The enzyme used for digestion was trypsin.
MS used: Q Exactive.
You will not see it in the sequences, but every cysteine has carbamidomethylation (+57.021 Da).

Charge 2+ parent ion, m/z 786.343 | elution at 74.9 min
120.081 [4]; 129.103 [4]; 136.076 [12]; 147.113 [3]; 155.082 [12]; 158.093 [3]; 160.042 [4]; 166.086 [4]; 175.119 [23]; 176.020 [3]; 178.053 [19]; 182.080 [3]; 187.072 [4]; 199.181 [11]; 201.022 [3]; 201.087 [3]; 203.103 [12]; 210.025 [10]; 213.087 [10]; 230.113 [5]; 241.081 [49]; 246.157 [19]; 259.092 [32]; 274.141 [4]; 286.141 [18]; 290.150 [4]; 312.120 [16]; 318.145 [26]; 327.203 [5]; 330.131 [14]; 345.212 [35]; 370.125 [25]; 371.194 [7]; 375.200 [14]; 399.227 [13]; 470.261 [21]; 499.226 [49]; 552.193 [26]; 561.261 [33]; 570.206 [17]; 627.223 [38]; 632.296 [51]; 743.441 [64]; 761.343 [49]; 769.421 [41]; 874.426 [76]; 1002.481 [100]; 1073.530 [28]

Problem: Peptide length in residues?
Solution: Its length is 15 residues.

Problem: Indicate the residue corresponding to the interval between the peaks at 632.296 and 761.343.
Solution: The residue mass of glutamate (E) is 129.043, which matches the gap of 129.047.

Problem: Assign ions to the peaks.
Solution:
175.12: y(1)+
246.16: y(2)+
375.20: y(3)+
561.26: y(5)+
632.30: y(6)+
761.34: y(7)+
874.43: y(8)+
1002.48: y(10)+
1073.53: y(11)+
241.08: b(2)+
370.13: b(3)+
570.21: b(5)+
627.22: b(6)+
158.09: y(1)-NH3+
552.19: b(5)-H2O+
213.09: a(2)+
187.07: internal GE
201.09: internal EA
259.09: internal EE
312.12: internal EEA-H2O
330.13: internal EEA
371.19: internal GALE

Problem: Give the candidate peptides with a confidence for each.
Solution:
1. (-17.03)-QEEEAGALEAGEEAR [confident]